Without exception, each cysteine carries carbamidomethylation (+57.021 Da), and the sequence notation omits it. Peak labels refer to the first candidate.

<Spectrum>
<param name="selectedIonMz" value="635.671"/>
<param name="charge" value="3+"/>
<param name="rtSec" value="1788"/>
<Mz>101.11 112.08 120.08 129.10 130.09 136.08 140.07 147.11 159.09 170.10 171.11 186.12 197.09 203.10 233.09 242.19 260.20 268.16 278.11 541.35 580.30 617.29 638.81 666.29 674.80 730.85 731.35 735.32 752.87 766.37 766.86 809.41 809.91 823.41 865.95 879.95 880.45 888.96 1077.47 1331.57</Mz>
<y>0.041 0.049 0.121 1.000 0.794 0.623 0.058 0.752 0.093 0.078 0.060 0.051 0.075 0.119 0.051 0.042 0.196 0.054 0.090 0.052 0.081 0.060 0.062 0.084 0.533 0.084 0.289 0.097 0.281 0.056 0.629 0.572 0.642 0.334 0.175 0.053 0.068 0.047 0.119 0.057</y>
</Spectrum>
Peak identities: 147.11 -> y1 +K, 260.20 -> y2 +L, 278.11 -> b2 +YN, 735.32 -> b5 +WRD, 1077.47 -> b8 +NLD, 617.29 -> b9²⁺ +R, 674.80 -> b10²⁺ +D, 731.35 -> b11²⁺ +I, 766.86 -> b12²⁺ +A, 823.41 -> b13²⁺ +L, 879.95 -> b14²⁺ +L, 129.10 -> y1-H2O, 130.09 -> y1-NH3, 242.19 -> y2-H2O, 1331.57 -> b10-NH3, 666.29 -> b10-NH3²⁺, 101.11 -> immonium K, 136.08 -> immonium Y, 159.09 -> immonium W, 880.45 -> b14²⁺ M+1
Hits:
#1 YNWRDNLDRDIALLK, 0.99
Elemental formula: C85H133N25O25; Protein's organism: Equus caballus; Observed mass: 1903.991 Da; Residues the ladder does not order: Y1-N2, W3-D5, N6-D8

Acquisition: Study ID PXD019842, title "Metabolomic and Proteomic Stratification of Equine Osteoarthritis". Species sampled: Equus caballus. The sample: material: synovial fluid; extract: ProteoMiner depleted. The digest was prepared with trypsin. The instrument was Q Exactive.